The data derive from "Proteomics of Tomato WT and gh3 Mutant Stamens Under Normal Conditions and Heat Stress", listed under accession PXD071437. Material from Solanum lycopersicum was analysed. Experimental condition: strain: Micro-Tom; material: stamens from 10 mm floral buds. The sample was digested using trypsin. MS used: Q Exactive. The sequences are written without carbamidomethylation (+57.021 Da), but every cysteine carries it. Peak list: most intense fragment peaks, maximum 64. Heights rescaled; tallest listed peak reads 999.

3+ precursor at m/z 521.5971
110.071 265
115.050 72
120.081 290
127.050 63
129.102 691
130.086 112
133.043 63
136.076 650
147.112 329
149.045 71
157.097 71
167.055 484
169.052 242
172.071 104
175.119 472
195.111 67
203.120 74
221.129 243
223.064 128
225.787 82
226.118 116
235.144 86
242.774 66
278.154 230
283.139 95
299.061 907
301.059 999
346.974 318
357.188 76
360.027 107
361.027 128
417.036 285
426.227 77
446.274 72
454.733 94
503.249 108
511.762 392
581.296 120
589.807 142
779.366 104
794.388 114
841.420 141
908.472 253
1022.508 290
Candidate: GGGGGVGVNGGPNHGLTR, probable
Calculated mass: 1561.7710 Da
Error: -0.9 ppm
Share of listed intensity explained: 25%
Bonds covered: 8 of 17
Measured neutral mass: 1561.769 Da
Assigned peaks:
175.119: y1
446.274: y4
426.227: y8++
908.472: y9
454.733: y9++
1022.508: y10
511.762: y10++
589.807: y12++
115.050: b2
172.071: b3
503.249: y10-NH3++
581.296: y12-NH3++
110.071: Imm-H